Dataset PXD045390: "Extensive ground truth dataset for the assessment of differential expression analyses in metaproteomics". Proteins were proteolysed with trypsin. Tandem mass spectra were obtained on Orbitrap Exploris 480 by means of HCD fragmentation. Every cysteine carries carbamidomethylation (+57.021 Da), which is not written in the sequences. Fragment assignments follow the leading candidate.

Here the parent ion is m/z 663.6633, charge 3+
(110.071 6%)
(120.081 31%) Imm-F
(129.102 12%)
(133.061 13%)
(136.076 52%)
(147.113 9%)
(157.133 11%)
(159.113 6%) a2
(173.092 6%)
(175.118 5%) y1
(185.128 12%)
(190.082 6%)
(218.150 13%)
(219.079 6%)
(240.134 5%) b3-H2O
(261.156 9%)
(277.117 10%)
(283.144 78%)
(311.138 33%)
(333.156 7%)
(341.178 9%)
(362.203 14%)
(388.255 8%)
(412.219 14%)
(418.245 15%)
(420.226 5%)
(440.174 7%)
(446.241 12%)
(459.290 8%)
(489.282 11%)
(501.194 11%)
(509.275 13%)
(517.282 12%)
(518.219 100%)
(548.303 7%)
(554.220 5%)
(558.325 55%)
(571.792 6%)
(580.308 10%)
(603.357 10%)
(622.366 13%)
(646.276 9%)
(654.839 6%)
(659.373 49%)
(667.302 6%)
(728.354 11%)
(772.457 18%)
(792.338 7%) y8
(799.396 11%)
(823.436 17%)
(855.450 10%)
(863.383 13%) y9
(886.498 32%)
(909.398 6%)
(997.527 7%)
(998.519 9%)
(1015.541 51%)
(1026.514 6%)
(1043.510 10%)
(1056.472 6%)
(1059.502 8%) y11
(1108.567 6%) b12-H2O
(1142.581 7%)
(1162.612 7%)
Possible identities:
1. VSAVGFGPSQPVASN(deam)ASEAGR [0.50]